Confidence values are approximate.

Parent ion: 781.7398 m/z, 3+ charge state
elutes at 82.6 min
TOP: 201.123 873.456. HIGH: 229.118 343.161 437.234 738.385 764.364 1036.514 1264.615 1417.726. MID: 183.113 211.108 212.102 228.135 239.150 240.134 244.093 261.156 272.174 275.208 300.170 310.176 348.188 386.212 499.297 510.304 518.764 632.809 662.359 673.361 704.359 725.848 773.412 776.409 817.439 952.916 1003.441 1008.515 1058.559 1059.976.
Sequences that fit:
  EVVDQVQKPNGLYPNYLNPR, probability 99%
Chemical formula: C105H163N29O32; Monoisotopic mass: 2342.2019 Da; Share of listed intensity explained: 61%; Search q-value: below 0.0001; Taxon: Nematostella vectensis; Order taken from the database: E1-V2, D4-Q7, P9-L12, P19-R20
Fragment matches:
y2 272.174
y3 386.212
y4 499.297
y5 662.359
y6 776.409
y7 873.456
y7++ 437.234
y8 1036.514
y8++ 518.764
y12 1417.726
y13++ 773.412
y17++ 1008.515
b2 229.118
b2-H2O 211.108
b3-H2O 310.176
a2 201.123
internal-PN 212.102
internal-QV 228.135
internal-DQ 244.093
internal-VDQ 343.161

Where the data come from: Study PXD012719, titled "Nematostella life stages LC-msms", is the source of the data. The material is from Nematostella vectensis. For digestion, trypsin was used. How were the spectra acquired? On Q Exactive, using HCD.